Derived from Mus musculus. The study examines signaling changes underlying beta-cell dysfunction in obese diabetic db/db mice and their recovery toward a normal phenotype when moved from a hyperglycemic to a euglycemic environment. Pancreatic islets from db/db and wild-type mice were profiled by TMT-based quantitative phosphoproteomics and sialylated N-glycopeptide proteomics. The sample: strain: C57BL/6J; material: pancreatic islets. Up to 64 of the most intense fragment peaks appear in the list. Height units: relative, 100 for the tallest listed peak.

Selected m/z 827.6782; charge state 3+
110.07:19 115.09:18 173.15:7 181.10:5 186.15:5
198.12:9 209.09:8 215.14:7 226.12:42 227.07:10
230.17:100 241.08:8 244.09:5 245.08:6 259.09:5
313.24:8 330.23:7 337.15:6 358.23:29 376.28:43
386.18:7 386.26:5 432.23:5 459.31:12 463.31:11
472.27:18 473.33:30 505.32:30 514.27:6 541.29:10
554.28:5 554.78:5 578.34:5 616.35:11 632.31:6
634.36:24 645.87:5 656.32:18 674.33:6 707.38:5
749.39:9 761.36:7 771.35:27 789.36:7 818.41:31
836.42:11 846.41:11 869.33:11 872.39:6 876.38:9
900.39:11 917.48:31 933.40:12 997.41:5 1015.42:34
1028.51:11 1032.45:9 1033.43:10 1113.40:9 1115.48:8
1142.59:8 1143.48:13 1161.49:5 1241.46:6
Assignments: 198.12 [internal QP-CO], 226.12 [internal QP], 227.07 [internal DE-H2O], 230.17 [tag ion], 241.08 [internal EE-H2O], 244.09 [internal DQ], 245.08 [internal DE], 259.09 [internal EE], 330.23 [a1], 358.23 [b1], 376.28 [y1], 472.27 [b2], 505.32 [y2], 541.29 [b3-H3PO4], 616.35 [y3-H2O], 634.36 [y3], 656.32 [b4-H3PO4], 749.39 [y4], 771.35 [b5-H3PO4], 818.41 [y5-H3PO4], 869.33 [b5], 900.39 [b6-H3PO4], 917.48 [y6-H3PO4], 1113.40 [b7], 1142.59 [y8-H3PO4], 1241.46 [b8]
Best match: [TMT6plex]-QNS[Phospho]DDEDQPQVS[Phospho]DEEK[TMT6plex] (prob. 0.99)
Mods: a TMT 6/10/11-plex tag on the N-terminus, phosphorylation on S3, phosphorylation on S12 and a TMT 6/10/11-plex tag on K16
Formula: C88[13C]8H153N23[15N]2O47P2
Theoretical neutral mass: 2480.0035 Da
Precursor mass error: +3.7 ppm
Organism: Mus musculus
Neutral mass: 2480.013 Da